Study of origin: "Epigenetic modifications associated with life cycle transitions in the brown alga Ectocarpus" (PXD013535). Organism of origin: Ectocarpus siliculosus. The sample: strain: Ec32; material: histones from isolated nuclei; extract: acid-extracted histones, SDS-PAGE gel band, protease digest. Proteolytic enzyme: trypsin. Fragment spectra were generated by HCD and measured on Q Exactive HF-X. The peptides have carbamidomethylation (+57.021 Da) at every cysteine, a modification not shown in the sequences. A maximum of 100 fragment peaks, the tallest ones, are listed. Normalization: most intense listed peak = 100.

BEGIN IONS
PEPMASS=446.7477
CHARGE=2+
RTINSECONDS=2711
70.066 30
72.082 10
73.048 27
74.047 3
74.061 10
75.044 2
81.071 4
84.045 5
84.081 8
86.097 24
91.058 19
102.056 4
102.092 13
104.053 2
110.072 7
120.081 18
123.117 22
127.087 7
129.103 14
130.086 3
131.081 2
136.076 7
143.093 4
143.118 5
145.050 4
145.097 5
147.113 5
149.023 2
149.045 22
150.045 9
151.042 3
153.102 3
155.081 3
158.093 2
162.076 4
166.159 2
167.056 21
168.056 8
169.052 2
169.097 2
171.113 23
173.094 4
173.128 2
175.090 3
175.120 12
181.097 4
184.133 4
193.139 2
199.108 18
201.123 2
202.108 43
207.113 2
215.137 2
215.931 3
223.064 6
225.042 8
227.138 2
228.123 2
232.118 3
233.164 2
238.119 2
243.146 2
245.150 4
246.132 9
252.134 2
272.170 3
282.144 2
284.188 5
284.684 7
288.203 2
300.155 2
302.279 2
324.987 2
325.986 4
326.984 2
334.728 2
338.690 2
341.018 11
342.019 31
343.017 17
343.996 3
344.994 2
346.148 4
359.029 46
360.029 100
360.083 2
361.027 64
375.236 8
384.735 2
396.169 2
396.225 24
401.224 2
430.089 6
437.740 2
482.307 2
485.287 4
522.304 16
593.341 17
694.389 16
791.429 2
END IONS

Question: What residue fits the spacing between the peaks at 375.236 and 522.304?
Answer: The peaks are 147.068 apart, matching phenylalanine (F) with residue mass 147.068.

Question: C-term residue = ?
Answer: Arginine (R)

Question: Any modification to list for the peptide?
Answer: The answer is no.

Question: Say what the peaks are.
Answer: 70.066 is imm. P, 74.061 is a1, 86.097 is imm. L/I, 120.081 is imm. F, 158.093 is y1-NH3, 171.113 is a2, 175.120 is y1, 181.097 is b2-H2O, 199.108 is b2, 282.144 is b3-H2O, 288.203 is y2, 300.155 is b3, 338.690 is y6-H2O++, 375.236 is y3, 396.225 is y7++, 437.740 is p-H2O++, 522.304 is y4, 593.341 is y5, 694.389 is y6

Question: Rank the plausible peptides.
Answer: TPTAFSLR 99%